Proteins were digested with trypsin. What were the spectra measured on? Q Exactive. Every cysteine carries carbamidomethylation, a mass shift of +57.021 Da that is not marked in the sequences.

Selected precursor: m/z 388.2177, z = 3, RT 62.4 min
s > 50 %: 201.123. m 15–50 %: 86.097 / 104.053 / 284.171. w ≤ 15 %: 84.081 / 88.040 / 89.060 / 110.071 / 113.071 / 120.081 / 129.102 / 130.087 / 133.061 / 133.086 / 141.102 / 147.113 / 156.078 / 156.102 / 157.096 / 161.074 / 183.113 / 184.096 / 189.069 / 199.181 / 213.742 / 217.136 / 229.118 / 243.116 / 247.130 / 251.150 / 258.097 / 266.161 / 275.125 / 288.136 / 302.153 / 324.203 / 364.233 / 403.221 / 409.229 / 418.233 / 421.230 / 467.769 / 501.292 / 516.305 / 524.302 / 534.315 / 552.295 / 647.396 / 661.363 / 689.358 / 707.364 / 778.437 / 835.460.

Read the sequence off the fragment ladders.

In neutral form, the 3+ precursor at m/z 388.2177 has a mass of 1161.631 Da.

Series: y; read from: C-terminus; start: water plus a proton (19.018):
y1 147.113: +128.095 = K
y2 284.171: +137.058 = H
y3 421.230: +137.059 = H
y4 534.315: +113.085 = L/I
y5 647.396: +113.081 = L/I
y6 778.437: +131.041 = M
y7 835.460: +57.023 = G
Difference between MH+ and the last y ion: 327.18 = a gap that this step does not resolve

Reading, N- to C-terminus: <gap 327.18>GMLLHHK (unresolved stretches are given as masses). Mass does not tell L from I, so L stands for either.

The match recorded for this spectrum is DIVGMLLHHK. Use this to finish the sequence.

The gap of 327.18 is DIV, calculated 327.179.
The whole peptide comes to 1161.633 Da, against 1161.631 measured.

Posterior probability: 0.99
Peaks accounted for: imm. K-NH3 (84.081), imm. L/I (86.097), a1 (88.040), imm. M (104.053), imm. H (110.071), y1-H2O (129.102), y1-NH3 (130.087), y1 (147.113), int VG (157.096), int GM-CO (161.074), int GM (189.069), a2 (201.123), b2 (229.118), int HH-CO (247.130), int LH (251.150), y2-H2O (266.161), int HH (275.125), y2 (284.171), int VGM (288.136), int GML (302.153), y5++ (324.203), int LLH (364.233), y3-H2O (403.221), y7++ (418.233), y3 (421.230), y8++ (467.769), int LLHH (501.292), y4-H2O (516.305), y4 (534.315), y5 (647.396), y6 (778.437), y7 (835.460)